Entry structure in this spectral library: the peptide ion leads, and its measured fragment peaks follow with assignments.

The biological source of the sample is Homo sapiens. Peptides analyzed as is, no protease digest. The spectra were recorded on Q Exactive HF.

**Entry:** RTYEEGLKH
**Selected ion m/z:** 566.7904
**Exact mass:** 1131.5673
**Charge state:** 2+
      m/e    Height assignment
=============================
 1132.578       100    parent
 1131.660        54
  977.508        47      b(8)
  156.077        21      y(1)
  129.103        15
  849.413        10      b(7)
 1096.556         8
 1000.564         5
  821.418         4      a(7)
  226.156         4
  866.440         4
 1114.568         4
 1018.575         3
 1113.634         3
  178.154         2
  995.519         2
  110.072         2    imm. H
  960.482         2  b(8)-NH3
  736.329         2      b(6)
  284.173         2      y(2)
  679.307         2      b(5)
  871.519         2
  455.263         1
  200.140         1
 1308.093         1
  218.151         1
$$$$
ID confidence: 0.99

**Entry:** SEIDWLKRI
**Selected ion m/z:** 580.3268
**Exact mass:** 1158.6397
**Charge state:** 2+
      m/e    Height assignment
=============================
 1159.651       100    parent
  830.491        38      y(6)
  943.575        34      y(7)
 1046.566        18
  715.464        16      y(5)
  217.083        14      b(2)
 1330.679        13
  129.103        11
 1032.612         8
  903.570         8
  189.088         7      a(2)
  136.076         6
  529.384         6      y(4)
  416.299         5      y(3)
  120.081         5
  178.152         5
  790.484         4
  445.194         3      b(4)
 1028.556         3      b(8)
 1072.618         3      y(8)
  288.204         3      y(2)
  571.323         2 parent-H2O^2
  240.135         2
  631.275         2      b(5)
  132.102         2      y(1)
  572.345         2
  110.072         2
  317.176         1
  557.693         1
  515.310         1
  229.119         1 ID internal
  563.330         1
  733.822         1
  330.167         1      b(3)
  295.166         1
  571.006         1
  561.308         1
  625.385         1
  527.808         1 y(8)-H2O^2
  812.482         1  y(6)-H2O
$$$$
ID confidence: 0.99

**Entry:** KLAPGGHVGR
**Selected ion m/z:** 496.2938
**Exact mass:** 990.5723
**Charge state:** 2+
      m/e    Height assignment
=============================
  991.582       100    parent
  679.366        85      y(7)
  750.403        63      y(8)
  129.103        24
  863.487        24      y(9)
  313.225        10      b(3)
  155.118         6
  734.382         6
  974.558         5
  991.518         5
  582.313         5      y(6)
  295.214         4  b(3)-H2O
  242.187         3      b(2)
  285.230         3      a(3)
  620.338         2
  296.198         2  b(3)-NH3
  197.165         2
  224.177         2  b(2)-H2O
  862.471         2
  974.493         2
  451.304         2
  662.340         2  y(7)-NH3
  873.471         2
  487.290         1 parent-H2O^2
  101.108         1      a(1)
  225.161         1  b(2)-NH3
  525.291         1      y(5)
  178.153         1
  519.291         1
$$$$
ID confidence: 0.99